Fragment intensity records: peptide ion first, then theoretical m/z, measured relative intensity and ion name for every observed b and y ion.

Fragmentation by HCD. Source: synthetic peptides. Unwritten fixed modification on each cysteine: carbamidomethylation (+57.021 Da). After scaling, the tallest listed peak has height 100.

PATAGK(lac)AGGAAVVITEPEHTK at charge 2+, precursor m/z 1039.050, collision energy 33
pico m/z 169.097, int. 27 b2 | pico m/z 248.160, int. 13 y2 | pico m/z 270.145, int. 32 b3 | pico m/z 341.182, int. 20 b4 | pico m/z 385.219, int. 21 y3 |
pico m/z 398.203, int. 17 b5 | pico m/z 598.320, int. 37 b6 | pico m/z 611.315, int. 100 y5 | pico m/z 669.357, int. 20 b7 | pico m/z 740.357, int. 20 y6 |
pico m/z 841.405, int. 33 y7 | pico m/z 854.437, int. 15 b10 | pico m/z 954.489, int. 33 y8 | pico m/z 1053.557, int. 30 y9 | pico m/z 1152.626, int. 20 y10 |
pico m/z 1223.663, int. 18 y11 | pico m/z 1294.700, int. 16 y12 | pico m/z 1408.743, int. 63 y14 | pico m/z 1479.780, int. 63 y15

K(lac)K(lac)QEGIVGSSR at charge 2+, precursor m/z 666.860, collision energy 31
pico m/z 175.119, int. 60 y1 | pico m/z 262.151, int. 16 y2 | pico m/z 349.183, int. 9 y3 | pico m/z 401.239, int. 80 b2 | pico m/z 406.204, int. 61 y4 |
pico m/z 464.261, int. 3 b7 2+ | pico m/z 466.743, int. 2 y9 2+ | pico m/z 505.273, int. 28 y5 | pico m/z 529.298, int. 28 b3 | pico m/z 566.801, int. 39 y10 2+ |
pico m/z 618.357, int. 8 y6 | pico m/z 658.341, int. 39 b4 | pico m/z 675.378, int. 80 y7 | pico m/z 715.362, int. 5 b5 | pico m/z 804.421, int. 45 y8 |
pico m/z 828.446, int. 10 b6 | pico m/z 932.480, int. 100 y9 | pico m/z 984.536, int. 7 b8 | pico m/z 1132.596, int. 18 y10

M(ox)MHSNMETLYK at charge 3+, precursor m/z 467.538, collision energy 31
pico m/z 147.113, int. 75 y1 | pico m/z 208.575, int. 1 b3 2+ | pico m/z 212.134, int. 1 y3 2+ | pico m/z 252.091, int. 5 b4 2+ | pico m/z 262.658, int. 4 y4 2+ |
pico m/z 279.083, int. 2 b2 | pico m/z 309.112, int. 24 b5 2+ | pico m/z 310.176, int. 100 y2 | pico m/z 327.179, int. 2 y5 2+ | pico m/z 374.632, int. 5 b6 2+ |
pico m/z 392.699, int. 2 y6 2+ | pico m/z 416.142, int. 13 b3 | pico m/z 423.260, int. 23 y3 | pico m/z 489.678, int. 1 b8 2+ | pico m/z 493.237, int. 1 y8 2+ |
pico m/z 503.174, int. 11 b4 | pico m/z 524.308, int. 75 y4 | pico m/z 546.220, int. 1 b9 2+ | pico m/z 561.766, int. 5 y9 2+ | pico m/z 617.217, int. 44 b5 |
pico m/z 653.350, int. 45 y5 | pico m/z 748.258, int. 17 b6 | pico m/z 784.391, int. 12 y6 | pico m/z 877.300, int. 2 b7 | pico m/z 898.434, int. 3 y7 |
pico m/z 978.348, int. 3 b8 | pico m/z 985.466, int. 4 y8 | pico m/z 1091.432, int. 1 b9 | pico m/z 1122.525, int. 1 y9

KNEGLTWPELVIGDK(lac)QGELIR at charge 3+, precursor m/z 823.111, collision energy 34
pico m/z 175.119, int. 72 y1 | pico m/z 288.203, int. 7 y2 | pico m/z 372.188, int. 19 b3 | pico m/z 401.287, int. 6 y3 | pico m/z 542.293, int. 7 b5 |
pico m/z 544.291, int. 6 y9 2+ | pico m/z 587.351, int. 13 y5 | pico m/z 600.833, int. 5 y10 2+ | pico m/z 634.338, int. 6 b11 2+ | pico m/z 650.367, int. 100 y11 2+ |
pico m/z 715.410, int. 12 y6 | pico m/z 829.420, int. 17 b7 | pico m/z 915.526, int. 19 y7 | pico m/z 1030.553, int. 27 y8 | pico m/z 1048.573, int. 13 y18 2+ |
pico m/z 1055.516, int. 14 b9 | pico m/z 1087.574, int. 46 y9 | pico m/z 1168.600, int. 17 b10 | pico m/z 1200.658, int. 19 y10 | pico m/z 1299.727, int. 8 y11

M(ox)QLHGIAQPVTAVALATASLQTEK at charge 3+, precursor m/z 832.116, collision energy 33
pico m/z 147.113, int. 18 y1 | pico m/z 276.101, int. 2 b2 | pico m/z 276.155, int. 3 y2 | pico m/z 377.203, int. 19 y3 | pico m/z 384.197, int. 2 b7 2+ |
pico m/z 389.185, int. 4 b3 | pico m/z 448.226, int. 21 b8 2+ | pico m/z 496.753, int. 17 b9 2+ | pico m/z 505.262, int. 14 y4 | pico m/z 526.244, int. 3 b4 |
pico m/z 546.287, int. 13 b10 2+ | pico m/z 583.266, int. 3 b5 | pico m/z 596.811, int. 25 b11 2+ | pico m/z 618.346, int. 14 y5 | pico m/z 632.329, int. 23 b12 2+ |
pico m/z 681.864, int. 19 b13 2+ | pico m/z 696.350, int. 8 b6 | pico m/z 705.378, int. 28 y6 | pico m/z 717.382, int. 15 b14 2+ | pico m/z 767.387, int. 14 b7 |
pico m/z 773.924, int. 1 b15 2+ | pico m/z 776.415, int. 23 y7 | pico m/z 877.463, int. 49 y8 | pico m/z 895.445, int. 100 b8 | pico m/z 948.500, int. 50 y9 |
pico m/z 1061.584, int. 31 y10 | pico m/z 1091.567, int. 15 b10 | pico m/z 1132.621, int. 33 y11 | pico m/z 1174.618, int. 3 b23 2+ | pico m/z 1192.614, int. 4 b11 |
pico m/z 1231.689, int. 7 y12 | pico m/z 1263.651, int. 8 b12 | pico m/z 1302.726, int. 5 y13 | pico m/z 1362.720, int. 3 b13 | pico m/z 1403.774, int. 9 y14 |
pico m/z 1433.757, int. 3 b14

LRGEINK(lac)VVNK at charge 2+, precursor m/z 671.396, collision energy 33
pico m/z 147.113, int. 35 y1 | pico m/z 261.156, int. 75 y2 | pico m/z 270.192, int. 8 b2 | pico m/z 360.224, int. 38 y3 | pico m/z 442.253, int. 98 b7 2+ |
pico m/z 456.257, int. 10 b4 | pico m/z 459.293, int. 13 y4 | pico m/z 491.788, int. 9 b8 2+ | pico m/z 569.341, int. 10 b5 | pico m/z 598.343, int. 3 b10 2+ |
pico m/z 659.409, int. 3 y5 | pico m/z 683.383, int. 21 b6 | pico m/z 773.452, int. 5 y6 | pico m/z 883.500, int. 78 b7 | pico m/z 982.568, int. 100 b8 |
pico m/z 1072.600, int. 8 y9 | pico m/z 1081.636, int. 73 b9 | pico m/z 1195.679, int. 27 b10

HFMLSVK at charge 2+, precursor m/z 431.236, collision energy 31
pico m/z 147.113, int. 100 y1 | pico m/z 246.181, int. 15 y2 | pico m/z 285.135, int. 41 b2 | pico m/z 308.649, int. 1 b5 2+ | pico m/z 333.213, int. 20 y3 |
pico m/z 416.175, int. 9 b3 | pico m/z 446.297, int. 8 y4 | pico m/z 529.259, int. 26 b4 | pico m/z 577.338, int. 23 y5 | pico m/z 616.291, int. 17 b5 |
pico m/z 715.360, int. 1 b6 | pico m/z 724.406, int. 41 y6

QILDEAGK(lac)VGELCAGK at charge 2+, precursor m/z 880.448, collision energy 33
pico m/z 147.113, int. 38 y1 | pico m/z 204.134, int. 50 y2 | pico m/z 242.150, int. 100 b2 | pico m/z 275.171, int. 52 y3 | pico m/z 355.234, int. 22 b3 |
pico m/z 470.261, int. 16 b4 | pico m/z 670.341, int. 11 b6 | pico m/z 727.362, int. 11 b7 | pico m/z 734.350, int. 18 y7 | pico m/z 927.478, int. 11 b8 |
pico m/z 1090.556, int. 40 y10

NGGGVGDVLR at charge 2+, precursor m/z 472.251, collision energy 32
pico m/z 172.072, int. 42 b2 | pico m/z 175.119, int. 75 y1 | pico m/z 229.093, int. 8 b3 | pico m/z 280.164, int. 13 y5 2+ | pico m/z 286.115, int. 22 b4 |
pico m/z 288.203, int. 30 y2 | pico m/z 329.698, int. 5 y6 2+ | pico m/z 387.271, int. 14 y3 | pico m/z 415.230, int. 1 y9 2+ | pico m/z 502.298, int. 17 y4 |
pico m/z 559.320, int. 100 y5 | pico m/z 658.388, int. 19 y6 | pico m/z 715.410, int. 39 y7 | pico m/z 772.431, int. 34 y8 | pico m/z 829.453, int. 10 y9

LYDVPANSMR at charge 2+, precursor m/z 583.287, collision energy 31
pico m/z 175.119, int. 9 y1 | pico m/z 277.155, int. 17 b2 | pico m/z 289.639, int. 1 y5 2+ | pico m/z 306.159, int. 1 y2 | pico m/z 338.166, int. 8 y6 2+ |
pico m/z 387.700, int. 1 y7 2+ | pico m/z 392.182, int. 57 b3 | pico m/z 393.191, int. 13 y3 | pico m/z 491.250, int. 2 b4 | pico m/z 507.234, int. 3 y4 |
pico m/z 578.271, int. 3 y5 | pico m/z 675.324, int. 100 y6 | pico m/z 773.383, int. 2 b7 | pico m/z 774.393, int. 14 y7 | pico m/z 889.420, int. 39 y8 |
pico m/z 1052.483, int. 5 y9

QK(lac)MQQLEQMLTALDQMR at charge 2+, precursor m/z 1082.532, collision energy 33
pico m/z 175.119, int. 63 y1 | pico m/z 329.182, int. 20 b2 | pico m/z 434.218, int. 100 y3 | pico m/z 549.245, int. 70 y4 | pico m/z 662.329, int. 59 y5 |
pico m/z 733.366, int. 54 y6 | pico m/z 834.414, int. 98 y7 | pico m/z 947.498, int. 61 y8 | pico m/z 1078.538, int. 32 y9 | pico m/z 1206.597, int. 56 y10 |
pico m/z 1335.640, int. 85 y11 | pico m/z 1448.724, int. 63 y12

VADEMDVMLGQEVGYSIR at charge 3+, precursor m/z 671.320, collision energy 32
pico m/z 171.113, int. 6 b2 | pico m/z 175.119, int. 29 y1 | pico m/z 288.203, int. 100 y2 | pico m/z 538.298, int. 3 y4 | pico m/z 595.320, int. 16 y5 |
pico m/z 661.250, int. 2 b6 | pico m/z 694.388, int. 9 y6 | pico m/z 760.318, int. 4 b7 | pico m/z 799.389, int. 1 y14 2+ | pico m/z 823.431, int. 11 y7 |
pico m/z 891.359, int. 5 b8 | pico m/z 951.489, int. 2 y8 | pico m/z 1004.443, int. 2 b9 | pico m/z 1008.511, int. 7 y9 | pico m/z 1121.595, int. 1 y10 |
pico m/z 1189.523, int. 1 b11 | pico m/z 1474.655, int. 1 b14

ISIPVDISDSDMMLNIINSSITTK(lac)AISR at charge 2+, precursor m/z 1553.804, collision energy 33
pico m/z 175.119, int. 56 y1 | pico m/z 201.123, int. 37 b2 | pico m/z 262.151, int. 47 y2 | pico m/z 314.207, int. 17 b3 | pico m/z 375.235, int. 18 y3 |
pico m/z 446.272, int. 43 y4 | pico m/z 646.388, int. 24 y5 | pico m/z 747.436, int. 22 y6 | pico m/z 848.484, int. 74 y7 | pico m/z 961.568, int. 21 y8 |
pico m/z 1048.600, int. 29 y9 | pico m/z 1135.632, int. 46 y10 | pico m/z 1249.675, int. 100 y11 | pico m/z 1362.759, int. 76 y12 | pico m/z 1475.843, int. 20 y13 |
pico m/z 1589.886, int. 37 y14 | pico m/z 1702.970, int. 40 y15 | pico m/z 1834.010, int. 19 y16

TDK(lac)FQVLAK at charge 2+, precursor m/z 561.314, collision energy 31
pico m/z 147.113, int. 100 y1 | pico m/z 217.082, int. 39 b2 | pico m/z 218.150, int. 60 y2 | pico m/z 331.234, int. 36 y3 | pico m/z 346.666, int. 2 b5 2+ |
pico m/z 353.218, int. 3 y6 2+ | pico m/z 417.198, int. 35 b3 | pico m/z 430.302, int. 35 y4 | pico m/z 453.276, int. 23 y7 2+ | pico m/z 510.790, int. 4 y8 2+ |
pico m/z 558.361, int. 26 y5 | pico m/z 564.266, int. 3 b4 | pico m/z 692.325, int. 8 b5 | pico m/z 705.429, int. 75 y6 | pico m/z 905.545, int. 51 y7 |
pico m/z 975.515, int. 1 b8 | pico m/z 1020.572, int. 8 y8